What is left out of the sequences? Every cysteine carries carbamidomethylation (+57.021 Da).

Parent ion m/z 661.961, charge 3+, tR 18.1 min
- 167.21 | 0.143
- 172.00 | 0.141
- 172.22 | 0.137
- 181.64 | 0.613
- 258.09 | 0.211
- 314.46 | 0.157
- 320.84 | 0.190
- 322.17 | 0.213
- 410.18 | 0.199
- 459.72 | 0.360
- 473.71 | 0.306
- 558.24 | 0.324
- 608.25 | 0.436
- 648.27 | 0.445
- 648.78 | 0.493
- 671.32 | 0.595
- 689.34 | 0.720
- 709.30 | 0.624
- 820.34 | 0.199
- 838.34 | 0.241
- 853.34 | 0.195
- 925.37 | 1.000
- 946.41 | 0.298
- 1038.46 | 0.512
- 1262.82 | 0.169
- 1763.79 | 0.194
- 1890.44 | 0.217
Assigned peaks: internal PC 258.09; b8(2+) 473.71; b5-H2O 558.24; y6 608.25; y12(2+) 648.27; y12(2+) iso1 648.78; b6-H2O 671.32; b6 689.34; y7 709.30; y8-H2O 820.34; y8 838.34; y9 925.37; b8 946.41; y10 1038.46
Possible peptides:
  VHDHSIPCLSETGSDSDK | 0.90
Mods: only the fixed ones | Molecular formula: C80H126N24O33S | Matched intensity: 69% | Cleavages seen: 6 of 17 | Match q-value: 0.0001 | Species: Saccharomyces cerevisiae | Residues the ladder does not order: V1-I6, P7-C8, G13-K18

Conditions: The sample under study is from Saccharomyces cerevisiae. Sample conditions: strain: BY4741; material: isolated vacuoles; genotype: vps35 deletion; time: stationary phase. Enzymatic digestion was performed using trypsin. Tandem mass spectra were obtained on Orbitrap Eclipse by means of HCD fragmentation.